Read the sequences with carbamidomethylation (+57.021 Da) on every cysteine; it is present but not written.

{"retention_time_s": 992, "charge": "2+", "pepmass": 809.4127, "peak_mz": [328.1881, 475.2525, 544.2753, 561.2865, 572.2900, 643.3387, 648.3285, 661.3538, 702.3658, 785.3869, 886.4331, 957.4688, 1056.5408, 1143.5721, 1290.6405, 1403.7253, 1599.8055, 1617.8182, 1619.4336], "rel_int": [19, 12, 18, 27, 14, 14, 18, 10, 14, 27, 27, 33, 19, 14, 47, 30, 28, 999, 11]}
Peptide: DVIFSVATHSAVESR
Match probability: 99%
Monoisotopic mass: 1616.8158 Da
Matched intensity: 95%
Backbone bonds with an ion: 8 of 14
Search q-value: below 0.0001
Taxon: Akkermansia muciniphila
Order taken from the database: D1-V2, S10-R15
Marked peaks: 328.1881 (b(3)); 475.2525 (b(4)); 544.2753 (b(5)-H2O); 572.2900 (y(11)²⁺); 643.3387 (b(6)-H2O); 648.3285 (y(6)); 661.3538 (b(6)); 702.3658 (y(13)²⁺); 785.3869 (y(7)); 886.4331 (y(8)); 957.4688 (y(9)); 1056.5408 (y(10)); 1143.5721 (y(11)); 1290.6405 (y(12)); 1403.7253 (y(13)); 1617.8182 (precursor)

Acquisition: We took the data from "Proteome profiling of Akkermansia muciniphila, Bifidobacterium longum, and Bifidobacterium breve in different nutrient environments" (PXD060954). Species sampled: Akkermansia muciniphila ATCC BAA-835. Sample details: strain: ATCC BAA-835; treatment: monoculture; medium: BHI base medium; material: cell pellet; time: 24 h. The proteins had been digested by trypsin. MS instrument: timsTOF Pro.